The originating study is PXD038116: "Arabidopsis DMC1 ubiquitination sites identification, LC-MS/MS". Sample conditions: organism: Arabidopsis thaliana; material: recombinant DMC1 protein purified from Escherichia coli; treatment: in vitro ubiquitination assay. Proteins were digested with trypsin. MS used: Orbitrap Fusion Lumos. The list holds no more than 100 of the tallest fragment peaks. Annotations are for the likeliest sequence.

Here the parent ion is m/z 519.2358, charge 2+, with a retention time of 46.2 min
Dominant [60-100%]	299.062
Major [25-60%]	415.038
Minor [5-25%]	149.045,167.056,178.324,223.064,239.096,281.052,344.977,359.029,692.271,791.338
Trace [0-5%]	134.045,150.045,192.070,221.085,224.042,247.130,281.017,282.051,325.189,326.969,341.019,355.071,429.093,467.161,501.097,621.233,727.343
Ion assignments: [(134.045, "y1"), (247.130, "y2"), (467.161, "b4"), (621.233, "b6"), (692.271, "b7"), (727.343, "b8-CH4SO"), (791.338, "b8")]
Shortlist:
  FGM(+15.99)DPGAVLD - 90%
Mods: oxidation on M3
Theoretical neutral mass: 1036.4535 Da
Error: +3.4 ppm
Bond coverage: 5 of 9